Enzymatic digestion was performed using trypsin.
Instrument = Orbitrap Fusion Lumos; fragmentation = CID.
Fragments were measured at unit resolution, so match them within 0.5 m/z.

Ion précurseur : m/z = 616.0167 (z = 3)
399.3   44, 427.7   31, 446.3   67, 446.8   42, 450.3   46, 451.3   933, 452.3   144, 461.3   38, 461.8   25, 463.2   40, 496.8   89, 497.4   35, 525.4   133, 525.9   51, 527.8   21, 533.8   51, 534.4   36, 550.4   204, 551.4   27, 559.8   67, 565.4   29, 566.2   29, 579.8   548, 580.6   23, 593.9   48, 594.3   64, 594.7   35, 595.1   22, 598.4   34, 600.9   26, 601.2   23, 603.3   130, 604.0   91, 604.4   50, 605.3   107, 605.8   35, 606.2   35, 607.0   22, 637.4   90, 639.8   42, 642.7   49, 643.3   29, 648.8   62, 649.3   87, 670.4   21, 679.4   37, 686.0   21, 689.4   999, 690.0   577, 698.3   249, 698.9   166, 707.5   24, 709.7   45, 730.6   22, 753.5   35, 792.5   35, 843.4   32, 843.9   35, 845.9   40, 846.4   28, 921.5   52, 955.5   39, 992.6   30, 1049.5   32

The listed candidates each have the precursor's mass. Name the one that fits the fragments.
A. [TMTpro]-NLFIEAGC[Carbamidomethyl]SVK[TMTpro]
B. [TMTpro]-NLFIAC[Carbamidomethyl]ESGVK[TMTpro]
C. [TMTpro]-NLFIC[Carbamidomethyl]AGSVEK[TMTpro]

[TMTpro]-NLFIEAGC[Carbamidomethyl]SVK[TMTpro], choice A. b and y ion matches: 12 for A, 6 for B and 5 for C.

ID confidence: 99%
Peak identities: 451.3 [y1] | 452.3 [y1+i] | 496.8 [b6²⁺] | 525.4 [b7²⁺] | 550.4 [y2] | 551.4 [y2+i] | 605.3 [b8²⁺] | 637.4 [y3] | 679.4 [b3] | 689.4 [b10-H2O²⁺] | 698.3 [b10²⁺] | 792.5 [b4] | 921.5 [b5] | 992.6 [b6] | 1049.5 [b7]